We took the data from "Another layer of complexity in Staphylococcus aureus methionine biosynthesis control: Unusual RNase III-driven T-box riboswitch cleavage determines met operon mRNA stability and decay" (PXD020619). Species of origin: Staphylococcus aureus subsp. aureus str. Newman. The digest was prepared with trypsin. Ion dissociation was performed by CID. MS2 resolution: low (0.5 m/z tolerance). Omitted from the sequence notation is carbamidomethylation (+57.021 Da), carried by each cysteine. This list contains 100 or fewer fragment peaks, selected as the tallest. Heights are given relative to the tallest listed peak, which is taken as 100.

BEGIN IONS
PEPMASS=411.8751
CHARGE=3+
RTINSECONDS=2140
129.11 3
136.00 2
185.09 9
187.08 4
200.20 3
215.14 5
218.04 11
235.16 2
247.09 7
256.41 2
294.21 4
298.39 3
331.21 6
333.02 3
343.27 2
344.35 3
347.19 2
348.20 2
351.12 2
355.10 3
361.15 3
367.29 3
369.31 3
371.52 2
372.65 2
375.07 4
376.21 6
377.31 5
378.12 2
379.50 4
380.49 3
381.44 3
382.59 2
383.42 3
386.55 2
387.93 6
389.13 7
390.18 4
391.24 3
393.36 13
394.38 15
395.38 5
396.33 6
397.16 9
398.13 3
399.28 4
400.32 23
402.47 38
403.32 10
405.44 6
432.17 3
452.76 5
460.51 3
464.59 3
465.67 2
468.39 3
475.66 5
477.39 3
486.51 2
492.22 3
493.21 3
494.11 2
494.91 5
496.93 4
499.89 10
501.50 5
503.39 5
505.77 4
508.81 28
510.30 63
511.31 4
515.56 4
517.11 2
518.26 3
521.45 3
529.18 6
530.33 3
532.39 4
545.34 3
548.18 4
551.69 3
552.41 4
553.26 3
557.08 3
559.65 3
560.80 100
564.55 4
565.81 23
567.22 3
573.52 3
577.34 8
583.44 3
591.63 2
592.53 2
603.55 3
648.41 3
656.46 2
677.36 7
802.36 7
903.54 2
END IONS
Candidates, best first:
* ITDKQWEDAK [confident]
PTMs: none | Calculated monoisotopic mass: 1232.6037 Da | Bonds covered: 3 of 9 | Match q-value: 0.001
Fragment annotation: b2+ = 215.14 | y2+ = 218.04 | b8-H2O++ = 499.89 | b8++ = 508.81 | y8++ = 510.30 | y9++ = 560.80